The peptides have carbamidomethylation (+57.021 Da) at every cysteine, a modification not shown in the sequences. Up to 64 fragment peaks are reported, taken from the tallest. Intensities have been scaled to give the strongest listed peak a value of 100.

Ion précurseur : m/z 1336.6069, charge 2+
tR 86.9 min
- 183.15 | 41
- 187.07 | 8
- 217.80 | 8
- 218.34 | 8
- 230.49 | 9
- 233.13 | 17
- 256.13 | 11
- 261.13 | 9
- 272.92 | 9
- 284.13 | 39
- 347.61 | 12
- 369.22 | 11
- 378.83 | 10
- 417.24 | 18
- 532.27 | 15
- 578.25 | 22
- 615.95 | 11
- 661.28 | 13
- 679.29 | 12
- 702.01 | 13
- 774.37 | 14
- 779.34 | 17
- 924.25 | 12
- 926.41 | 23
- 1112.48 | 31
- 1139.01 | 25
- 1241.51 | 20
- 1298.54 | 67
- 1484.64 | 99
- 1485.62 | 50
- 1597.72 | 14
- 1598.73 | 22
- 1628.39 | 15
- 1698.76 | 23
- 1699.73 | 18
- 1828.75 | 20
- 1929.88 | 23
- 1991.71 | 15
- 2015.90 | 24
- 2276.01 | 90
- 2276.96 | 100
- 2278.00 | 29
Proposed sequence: GEPIPYSTETIWGEWFSCDIER (0.99)
Molecular formula: C121H170N28O39S | Monoisotopic mass: 2671.1901 Da | Error: +3.4 ppm | Intensity explained: 56% | Bond coverage: 14 of 21 | Neutral mass: 2671.199 Da
Marked peaks:
b2	187.07
int. PY-28	233.13
a3	256.13
int. PY	261.13
b3	284.13
y3	417.24
y4	532.27
int. PYSTE	578.25
int. PYSTET	679.29
y6	779.34
y7	926.41
y8	1112.48
y9	1241.51
y10	1298.54
y11	1484.64
y12	1597.72
y12 iso1	1598.73
y13	1698.76
y16	2015.90
y18	2276.01

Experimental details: The proteins had been digested by trypsin. Fragmentation was done with HCD.